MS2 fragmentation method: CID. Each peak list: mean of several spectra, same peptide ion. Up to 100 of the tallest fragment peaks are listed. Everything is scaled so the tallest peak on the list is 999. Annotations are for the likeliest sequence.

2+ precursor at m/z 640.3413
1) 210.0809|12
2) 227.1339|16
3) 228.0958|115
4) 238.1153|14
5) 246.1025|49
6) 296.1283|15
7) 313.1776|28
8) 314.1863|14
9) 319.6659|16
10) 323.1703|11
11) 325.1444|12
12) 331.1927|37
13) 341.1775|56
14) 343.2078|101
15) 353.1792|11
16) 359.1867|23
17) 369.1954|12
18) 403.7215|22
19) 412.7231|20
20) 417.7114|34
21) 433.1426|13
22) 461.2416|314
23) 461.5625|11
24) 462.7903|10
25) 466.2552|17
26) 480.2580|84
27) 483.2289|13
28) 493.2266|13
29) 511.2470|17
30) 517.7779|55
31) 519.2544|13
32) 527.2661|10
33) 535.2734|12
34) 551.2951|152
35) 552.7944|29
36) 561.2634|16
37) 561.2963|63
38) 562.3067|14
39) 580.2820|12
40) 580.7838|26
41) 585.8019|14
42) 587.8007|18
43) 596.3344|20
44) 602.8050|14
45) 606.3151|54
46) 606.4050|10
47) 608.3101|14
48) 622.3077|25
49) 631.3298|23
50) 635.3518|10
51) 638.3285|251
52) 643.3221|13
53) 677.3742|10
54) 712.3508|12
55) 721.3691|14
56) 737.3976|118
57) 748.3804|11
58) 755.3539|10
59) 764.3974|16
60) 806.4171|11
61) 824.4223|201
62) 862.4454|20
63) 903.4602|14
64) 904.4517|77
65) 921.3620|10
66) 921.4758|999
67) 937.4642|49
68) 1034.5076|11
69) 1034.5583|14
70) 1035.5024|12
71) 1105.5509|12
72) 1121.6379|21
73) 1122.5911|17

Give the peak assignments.
y3 (343.2078) | y4 (480.2580) | y5 (551.2951) | y6 (638.3285) | y6^2 (319.6659) | y7 (737.3976) | y7^2 (369.1954) | y8 (824.4223) | y8^2 (412.7231) | y9 (921.4758) | y9^2 (461.2416) | y10 (1034.5583) | y11^2 (561.2963) | b3 (246.1025) | b4 (359.1867) | b10 (937.4642) | b11 (1034.5076) | b12 (1105.5509) | y8-18 (806.4171) | y8-18^2 (403.7215) | y9-18 (903.4602) | y9-17 (904.4517) | y11-17^2 (552.7944) | b3-18 (228.0958) | b4-18 (341.1775) | a4 (331.1927) | precursor-18^2 (631.3298) | int(SAH) (296.1283) | b11 isotope (1035.5024)

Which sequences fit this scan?
ASSLPSVSAHPAR
How sure: 0.99
Also possible: nothing close

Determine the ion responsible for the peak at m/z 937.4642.
The identity of the m/z 937.4642 peak is b10: the first 10 residues (ASSLPSVSAH), charge 1+.